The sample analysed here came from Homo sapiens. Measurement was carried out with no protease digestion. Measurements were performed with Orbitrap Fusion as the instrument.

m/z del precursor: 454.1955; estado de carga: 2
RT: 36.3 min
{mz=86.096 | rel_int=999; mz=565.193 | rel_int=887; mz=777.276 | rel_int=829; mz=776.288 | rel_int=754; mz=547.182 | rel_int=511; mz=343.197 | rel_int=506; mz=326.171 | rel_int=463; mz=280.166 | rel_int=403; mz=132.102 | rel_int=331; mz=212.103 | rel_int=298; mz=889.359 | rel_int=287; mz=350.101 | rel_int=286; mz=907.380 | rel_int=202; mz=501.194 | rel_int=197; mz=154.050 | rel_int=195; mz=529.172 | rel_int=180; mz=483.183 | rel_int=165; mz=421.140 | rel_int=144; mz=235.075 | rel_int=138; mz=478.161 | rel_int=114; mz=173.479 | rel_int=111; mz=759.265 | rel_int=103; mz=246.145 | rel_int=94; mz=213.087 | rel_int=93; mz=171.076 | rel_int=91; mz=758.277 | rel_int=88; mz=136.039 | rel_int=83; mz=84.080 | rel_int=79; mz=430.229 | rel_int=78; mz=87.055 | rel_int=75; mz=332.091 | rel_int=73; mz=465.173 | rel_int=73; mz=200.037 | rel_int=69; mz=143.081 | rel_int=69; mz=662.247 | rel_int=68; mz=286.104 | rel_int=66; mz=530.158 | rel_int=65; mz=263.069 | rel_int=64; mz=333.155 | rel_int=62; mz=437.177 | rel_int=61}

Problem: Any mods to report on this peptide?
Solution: Yes, namely oxidation on M2.

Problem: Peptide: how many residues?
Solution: It contains 9 residues.

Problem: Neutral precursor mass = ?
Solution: M = (m/z − 1.00728) × 2 = 906.376 Da.

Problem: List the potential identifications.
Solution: SM(+15.99)DAGSPNL (99%)

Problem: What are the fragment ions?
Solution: 86.096 imm L/I | 87.055 imm N | 132.102 y1 | 171.076 b2-64 | 212.103 internal PN | 235.075 b2 | 246.145 y2 | 263.069 internal M(+15.99)D | 286.104 b3-64 | 326.171 y3-17 | 332.091 b3-18 | 343.197 y3 | 350.101 b3 | 421.140 b4 | 430.229 y4 | 478.161 b5 | 501.194 b6-64 | 547.182 b6-18 | 565.193 b6 | 662.247 b7 | 758.277 b8-18 | 759.265 b8-17 | 776.288 b8 | 907.380 prec

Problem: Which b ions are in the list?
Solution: b2, b3, b4, b5, b6, b7 and b8.

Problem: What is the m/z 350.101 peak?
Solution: The peak at m/z 350.101 comes from b3, that is, the first 3 residues (SMD), charge 1+.

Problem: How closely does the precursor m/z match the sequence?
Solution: The calculated value is m/z 454.1949, and the resulting error is +1.3 ppm.